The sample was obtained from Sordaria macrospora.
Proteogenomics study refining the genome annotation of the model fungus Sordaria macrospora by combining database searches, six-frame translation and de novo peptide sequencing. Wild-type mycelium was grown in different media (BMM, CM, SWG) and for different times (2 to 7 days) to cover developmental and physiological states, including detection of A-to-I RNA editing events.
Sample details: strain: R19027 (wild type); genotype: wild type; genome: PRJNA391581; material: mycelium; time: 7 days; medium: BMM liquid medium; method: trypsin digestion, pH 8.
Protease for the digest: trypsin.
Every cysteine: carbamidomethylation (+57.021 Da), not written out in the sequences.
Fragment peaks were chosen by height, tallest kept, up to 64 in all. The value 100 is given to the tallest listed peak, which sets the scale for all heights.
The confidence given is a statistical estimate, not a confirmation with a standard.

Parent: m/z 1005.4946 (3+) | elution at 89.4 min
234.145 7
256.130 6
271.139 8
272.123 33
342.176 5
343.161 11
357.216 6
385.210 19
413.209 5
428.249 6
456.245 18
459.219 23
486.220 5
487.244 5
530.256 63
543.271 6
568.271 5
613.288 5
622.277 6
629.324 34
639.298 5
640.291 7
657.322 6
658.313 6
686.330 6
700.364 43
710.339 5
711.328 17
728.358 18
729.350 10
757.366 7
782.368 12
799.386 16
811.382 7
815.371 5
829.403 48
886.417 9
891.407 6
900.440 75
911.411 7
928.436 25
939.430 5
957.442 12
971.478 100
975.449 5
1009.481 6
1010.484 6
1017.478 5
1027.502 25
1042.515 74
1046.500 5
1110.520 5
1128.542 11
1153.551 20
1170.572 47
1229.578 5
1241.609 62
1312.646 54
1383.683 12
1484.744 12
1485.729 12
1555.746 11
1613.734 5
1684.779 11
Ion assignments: 971.478 [y11], 900.440 [y10], 1042.515 [y12], 530.256 [y6], 1241.609 [y14], 1312.646 [y15], 829.403 [y9], 1170.572 [y13], 700.364 [y8], 629.324 [y7], 272.123 [b3], 1027.502 [b11], 928.436 [b10], 459.219 [y5], 1153.551 [y13-NH3], 385.210 [b4], 456.245 [b5], 728.358 [b8], 711.328 [b8-NH3], 799.386 [b9], 1383.683 [y16], 782.368 [b9-NH3], 1128.542 [b12], 343.161 [internal-AAAE], 271.139 [internal-AAQ], 911.411 [b10-NH3], 234.145 [y2], 640.291 [b7-NH3], 657.322 [b7], 1010.484 [b11-NH3], 428.249 [a5], 543.271 [b6], 342.176 [internal-AAAQ], 710.339 [b8-H2O]
Sequences that fit:
* AAEIASNAAEVTTETATAAAQAAAEAVAN(-17.03)GASK: 0.70
* none of these: 0.30
Measured neutral mass: 3013.462 Da